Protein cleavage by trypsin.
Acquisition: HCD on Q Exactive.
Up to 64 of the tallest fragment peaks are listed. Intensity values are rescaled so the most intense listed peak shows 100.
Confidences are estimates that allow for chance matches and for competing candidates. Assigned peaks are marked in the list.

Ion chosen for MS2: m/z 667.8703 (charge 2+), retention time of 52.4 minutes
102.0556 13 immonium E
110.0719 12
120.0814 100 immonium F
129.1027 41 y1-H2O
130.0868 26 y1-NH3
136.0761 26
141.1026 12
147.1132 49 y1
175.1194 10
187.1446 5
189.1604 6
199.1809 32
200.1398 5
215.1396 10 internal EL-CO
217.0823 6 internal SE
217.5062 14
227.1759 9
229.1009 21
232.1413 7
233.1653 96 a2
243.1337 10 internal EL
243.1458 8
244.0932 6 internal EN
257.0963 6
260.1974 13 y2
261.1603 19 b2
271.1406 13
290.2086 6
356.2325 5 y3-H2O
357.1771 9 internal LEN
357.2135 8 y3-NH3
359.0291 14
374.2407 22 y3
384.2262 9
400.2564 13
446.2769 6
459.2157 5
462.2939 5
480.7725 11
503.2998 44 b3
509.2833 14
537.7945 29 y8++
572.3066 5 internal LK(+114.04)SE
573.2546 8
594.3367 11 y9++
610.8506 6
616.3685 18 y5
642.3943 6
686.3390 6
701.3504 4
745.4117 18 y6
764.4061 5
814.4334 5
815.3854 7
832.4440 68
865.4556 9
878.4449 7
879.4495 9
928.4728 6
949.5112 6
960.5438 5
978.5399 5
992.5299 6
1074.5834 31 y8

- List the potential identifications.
  FLK(+114.04)SELENIK
Probability correct: 99%

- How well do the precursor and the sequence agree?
  The expected m/z is 667.8694, making the error +1.4 ppm.